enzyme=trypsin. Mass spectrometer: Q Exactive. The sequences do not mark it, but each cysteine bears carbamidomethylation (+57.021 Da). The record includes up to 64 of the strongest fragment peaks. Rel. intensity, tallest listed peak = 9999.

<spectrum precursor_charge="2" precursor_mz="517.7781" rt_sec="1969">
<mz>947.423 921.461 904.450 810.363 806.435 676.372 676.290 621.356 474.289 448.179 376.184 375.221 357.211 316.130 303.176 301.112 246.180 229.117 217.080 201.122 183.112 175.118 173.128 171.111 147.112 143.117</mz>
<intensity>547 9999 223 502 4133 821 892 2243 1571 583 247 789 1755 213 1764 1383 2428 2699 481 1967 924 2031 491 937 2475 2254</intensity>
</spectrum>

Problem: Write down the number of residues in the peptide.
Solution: The peptide has 9 residues.

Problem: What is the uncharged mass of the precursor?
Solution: 1033.542 Da, found by subtracting 1.00728 from the m/z and multiplying the difference by 2.

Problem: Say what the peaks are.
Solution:
147.112	y1 +K
246.180	y2 +V
375.221	y3 +E
474.289	y4 +V
621.356	y5 +F
806.435	y7 +GQ
921.461	y8 +D
229.117	b2 +ID
357.211	y3-H2O
201.122	a2
301.112	internal DGQ
376.184	internal FVE
448.179	internal DGQF

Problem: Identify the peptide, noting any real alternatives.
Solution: IDGQFVEVK
Posterior probability: 0.99